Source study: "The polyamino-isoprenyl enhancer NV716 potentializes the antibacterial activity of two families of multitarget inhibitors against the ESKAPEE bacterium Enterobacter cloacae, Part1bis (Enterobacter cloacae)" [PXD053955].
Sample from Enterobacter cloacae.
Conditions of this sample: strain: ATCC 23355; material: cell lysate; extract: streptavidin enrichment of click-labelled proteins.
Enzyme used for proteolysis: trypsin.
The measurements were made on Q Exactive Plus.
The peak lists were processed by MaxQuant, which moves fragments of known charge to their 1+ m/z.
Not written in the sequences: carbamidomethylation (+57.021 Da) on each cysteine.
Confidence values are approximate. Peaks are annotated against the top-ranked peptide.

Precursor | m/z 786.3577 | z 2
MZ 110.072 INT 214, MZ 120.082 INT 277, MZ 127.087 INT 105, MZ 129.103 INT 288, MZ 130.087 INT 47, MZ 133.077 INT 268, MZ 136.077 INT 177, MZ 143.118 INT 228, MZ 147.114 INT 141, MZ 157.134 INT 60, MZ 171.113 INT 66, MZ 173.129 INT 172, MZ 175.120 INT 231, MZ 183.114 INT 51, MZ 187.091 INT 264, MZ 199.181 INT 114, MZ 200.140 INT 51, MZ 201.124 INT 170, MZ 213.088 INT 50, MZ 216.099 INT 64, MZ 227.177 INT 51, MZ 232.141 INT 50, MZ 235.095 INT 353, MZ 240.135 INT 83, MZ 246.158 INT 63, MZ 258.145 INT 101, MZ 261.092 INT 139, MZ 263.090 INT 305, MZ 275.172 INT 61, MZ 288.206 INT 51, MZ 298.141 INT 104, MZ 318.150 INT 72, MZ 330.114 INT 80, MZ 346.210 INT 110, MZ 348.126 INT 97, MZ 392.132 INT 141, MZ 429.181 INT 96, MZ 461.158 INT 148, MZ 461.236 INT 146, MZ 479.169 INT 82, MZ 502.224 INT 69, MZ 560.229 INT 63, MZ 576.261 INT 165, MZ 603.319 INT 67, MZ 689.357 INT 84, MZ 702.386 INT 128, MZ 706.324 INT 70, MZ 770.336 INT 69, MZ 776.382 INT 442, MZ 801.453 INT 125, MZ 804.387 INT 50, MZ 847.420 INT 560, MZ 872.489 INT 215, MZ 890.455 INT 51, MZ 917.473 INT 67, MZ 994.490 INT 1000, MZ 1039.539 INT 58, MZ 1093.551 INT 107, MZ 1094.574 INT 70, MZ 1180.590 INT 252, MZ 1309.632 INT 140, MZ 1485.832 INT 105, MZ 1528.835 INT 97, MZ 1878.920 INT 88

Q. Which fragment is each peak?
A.
147.11,y1
275.17,y2
346.21,y3
461.24,y4
576.26,y5
689.36,y6
776.38,y7
847.42,y8
994.49,y9
1093.55,y10
1180.59,y11
1309.63,y12
263.09,b2
392.13,b3
479.17,b4
129.10,y1-H2O
130.09,y1-NH3
258.15,y2-NH3
461.16,b4-H2O
560.23,b5-H2O
235.10,a2
173.13,internal SL-CO
183.11,internal SL-H2O
201.12,internal SL
261.09,internal ME
330.11,internal MES-H2O
348.13,internal MES
120.08,immonium F

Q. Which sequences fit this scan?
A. MMESVFASLDDAQK
ID confidence: 99%
Other contenders: none

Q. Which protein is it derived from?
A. Phosphoribosylformylglycinamidine synthase (purL, A0AAW6NS04), residues 135 to 148; number of other genes with the same peptide: 1.

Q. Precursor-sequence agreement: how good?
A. The calculated m/z is 786.3576, so the error is +0.1 ppm.